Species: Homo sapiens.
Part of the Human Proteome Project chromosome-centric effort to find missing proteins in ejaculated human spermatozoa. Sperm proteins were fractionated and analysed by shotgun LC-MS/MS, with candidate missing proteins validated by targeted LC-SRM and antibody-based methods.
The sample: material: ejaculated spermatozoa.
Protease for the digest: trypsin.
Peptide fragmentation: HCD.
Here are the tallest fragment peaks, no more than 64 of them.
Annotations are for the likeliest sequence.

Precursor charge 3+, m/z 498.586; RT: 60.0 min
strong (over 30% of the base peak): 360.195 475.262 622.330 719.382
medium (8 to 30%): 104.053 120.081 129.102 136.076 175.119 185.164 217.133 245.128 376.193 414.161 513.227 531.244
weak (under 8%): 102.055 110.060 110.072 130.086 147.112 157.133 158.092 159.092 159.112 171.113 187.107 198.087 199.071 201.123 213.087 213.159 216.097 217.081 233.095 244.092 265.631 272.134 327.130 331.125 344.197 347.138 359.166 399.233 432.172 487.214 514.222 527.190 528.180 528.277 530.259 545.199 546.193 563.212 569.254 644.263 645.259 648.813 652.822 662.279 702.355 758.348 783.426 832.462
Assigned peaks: 175.119 is y_1, 376.193 is y_3, 475.262 is y_4, 622.330 is y_5, 719.382 is y_6, 360.195 is y_6++, 832.462 is y_7, 187.107 is b_2, 531.244 is b_5, 662.279 is b_6, 158.092 is y_1-NH3, 272.134 is y_2-NH3, 359.166 is y_3-NH3, 702.355 is y_6-NH3, 513.227 is b_5-H2O, 644.263 is b_6-H2O, 645.259 is b_6-NH3, 159.112 is a_2, 198.087 is internal-NT-H2O, 199.071 is internal-SE-H2O, 216.097 is internal-NT, 217.081 is internal-SE, 217.133 is internal-PF-CO, 233.095 is internal-TM, 244.092 is internal-EN, 245.128 is internal-PF, 331.125 is internal-SEN, 344.197 is internal-PFV, 347.138 is internal-NTM, 432.172 is internal-SENT, 102.055 is imm. E, 104.053 is imm. M, 120.081 is imm. F
Rank 1: VSENTMLPFVSNR
Estimated probability: 99%
Molecular formula: C64H104N18O21S
Monoisotopic mass: 1492.7344 Da
Bonds covered: 8 of 12
From protein: Tektin-3 (TEKT3, Q9BXF9)
Protein's organism: Homo sapiens
Order not fixed by the main ion series: V1-S2, E3-T5, S11-N12